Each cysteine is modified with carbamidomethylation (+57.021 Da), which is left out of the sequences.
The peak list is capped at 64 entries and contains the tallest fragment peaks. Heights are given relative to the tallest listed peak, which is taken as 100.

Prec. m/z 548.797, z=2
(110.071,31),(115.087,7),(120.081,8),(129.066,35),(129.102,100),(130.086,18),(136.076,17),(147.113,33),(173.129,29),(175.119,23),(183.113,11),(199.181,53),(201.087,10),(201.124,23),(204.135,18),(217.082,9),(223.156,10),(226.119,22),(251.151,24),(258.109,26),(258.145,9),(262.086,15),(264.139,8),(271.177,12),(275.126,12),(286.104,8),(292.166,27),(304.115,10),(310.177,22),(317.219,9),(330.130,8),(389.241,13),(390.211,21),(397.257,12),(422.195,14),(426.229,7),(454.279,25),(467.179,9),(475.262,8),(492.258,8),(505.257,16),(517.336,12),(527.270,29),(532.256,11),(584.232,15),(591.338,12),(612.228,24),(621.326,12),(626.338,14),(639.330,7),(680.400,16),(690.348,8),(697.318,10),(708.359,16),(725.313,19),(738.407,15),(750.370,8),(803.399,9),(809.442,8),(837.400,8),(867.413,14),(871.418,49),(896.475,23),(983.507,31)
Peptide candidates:
1. ISSEYKIEK (firm, 99%)
Mods: none | Formula: C49H81N11O17 | Calculated monoisotopic mass: 1095.5812 Da | Explained intensity: 35% | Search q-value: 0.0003 | Source protein: Lipoprotein (HMPREF0397_0384, D5RAZ9)
Peak labels: 129.102 -> y1-H2O | 147.113 -> y1 | 983.507 -> y8 | 173.129 -> a2 | 201.124 -> b2 | 896.475 -> y7 | 130.086 -> y1-NH3 | 136.076 -> immonium Y | 708.359 -> b6 | 680.400 -> y5 | 389.241 -> y3 | 517.336 -> y4 | 183.113 -> b2-H2O | 304.115 -> internal SSE | 258.145 -> y2-H2O | 467.179 -> internal SSEY | 492.258 -> y8^2+ | 809.442 -> y6 | 286.104 -> internal SSE-H2O | 690.348 -> b6-H2O

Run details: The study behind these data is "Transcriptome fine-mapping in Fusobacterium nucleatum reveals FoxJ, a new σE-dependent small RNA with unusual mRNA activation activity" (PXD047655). Source organism: Fusobacterium nucleatum subsp. nucleatum ATCC 23726. Conditions of this sample: strain: ATCC 23726; material: cells; genome: NZ_CP028109.1. The proteins underwent trypsin digestion. Instrument: Orbitrap Fusion (fragmentation by HCD).